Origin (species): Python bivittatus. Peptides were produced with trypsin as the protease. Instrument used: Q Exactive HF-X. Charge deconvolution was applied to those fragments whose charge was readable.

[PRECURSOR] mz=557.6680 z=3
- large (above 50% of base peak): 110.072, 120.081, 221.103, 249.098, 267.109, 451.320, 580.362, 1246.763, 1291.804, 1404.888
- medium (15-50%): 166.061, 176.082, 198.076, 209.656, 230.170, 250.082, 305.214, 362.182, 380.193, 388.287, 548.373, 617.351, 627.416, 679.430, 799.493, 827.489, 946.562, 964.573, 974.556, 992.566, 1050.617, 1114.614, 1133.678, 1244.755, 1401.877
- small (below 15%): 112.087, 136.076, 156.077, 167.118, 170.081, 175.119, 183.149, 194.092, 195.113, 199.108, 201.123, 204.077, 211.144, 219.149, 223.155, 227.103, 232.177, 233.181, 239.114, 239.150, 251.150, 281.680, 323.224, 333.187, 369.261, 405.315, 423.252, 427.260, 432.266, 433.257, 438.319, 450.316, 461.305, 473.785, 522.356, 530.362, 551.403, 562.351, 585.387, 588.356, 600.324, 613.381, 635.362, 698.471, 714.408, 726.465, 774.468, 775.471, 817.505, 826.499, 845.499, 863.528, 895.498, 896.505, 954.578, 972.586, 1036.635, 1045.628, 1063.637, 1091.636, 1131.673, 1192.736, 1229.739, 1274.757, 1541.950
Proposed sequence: EHLVRPLFVEK[TMTpro]
Confidence in the match: almost certain
Modifications: a TMTpro tag on K11
Theoretical neutral mass: 1669.9840 Da
Precursor error: -1.1 ppm
Explained intensity: 55%
Bond coverage: 9 of 10
From protein: Titin (TTN, A0A9F5I8Y1)
Location: 1531-1541
Neutral mass: 1669.982 Da
Stretches of unproven order: P6-L7
Peak assignments: {"451.320": "y1", "580.362": "y2", "679.430": "y3", "826.499": "y4", "1036.635": "y6", "1192.736": "y7", "1291.804": "y8", "1404.888": "y9", "1541.950": "y10", "267.109": "b2", "380.193": "b3", "635.362": "b5", "845.499": "b7", "423.252": "b7++", "992.566": "b8", "1091.636": "b9", "562.351": "y2-H2O", "281.680": "y2-H2O++", "588.356": "y7-NH3++", "249.098": "b2-H2O", "362.182": "b3-H2O", "617.351": "b5-H2O", "714.408": "b6-H2O", "827.489": "b7-H2O", "974.556": "b8-H2O", "239.114": "a2", "817.505": "a7", "964.573": "a8", "1063.637": "a9", "183.149": "int. PL-CO", "211.144": "int. PL", "223.155": "int. HL-CO", "251.150": "int. HL", "369.261": "int. LVR", "110.072": "H immonium", "112.087": "R-NH3 immonium", "120.081": "F immonium", "305.214": "tag ion"}